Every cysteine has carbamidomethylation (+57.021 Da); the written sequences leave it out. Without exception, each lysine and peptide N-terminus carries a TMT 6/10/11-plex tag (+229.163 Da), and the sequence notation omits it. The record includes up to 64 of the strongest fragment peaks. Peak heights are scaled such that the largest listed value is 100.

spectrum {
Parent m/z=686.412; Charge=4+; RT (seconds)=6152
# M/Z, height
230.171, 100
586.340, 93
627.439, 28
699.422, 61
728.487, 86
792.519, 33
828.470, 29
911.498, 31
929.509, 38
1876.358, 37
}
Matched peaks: 728.487 (y_5), 792.519 (y_12(2+)), 586.340 (b_4), 699.422 (b_5 +L), 828.470 (b_6 +E), 929.509 (b_7 +T), 911.498 (b_7-H2O), 627.439 (internal GLVK), 230.171 (intact tag)
Candidate sequences:
1. AVEGLETMVASAGLVKPGVVK [highly likely]
Modified residues: only the fixed ones | Formula: C115[13C]12H219N26[15N]3O34S | Theoretical neutral mass: 2741.6334 Da | Share of listed intensity explained: 93% | Cleavages seen: 6 of 20 | Protein match: Gamma1b-synuclein (sncga, Q568R9) | Taxon: Danio rerio | Measured neutral mass: 2741.619 Da | Residues the ladder does not order: A1-G4, M8-V9, A10-K16, P17-K21

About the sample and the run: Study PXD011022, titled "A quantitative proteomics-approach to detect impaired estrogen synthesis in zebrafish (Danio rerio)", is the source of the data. The sample originates from Danio rerio. Proteolysis was carried out with trypsin. The data come from Q Exactive.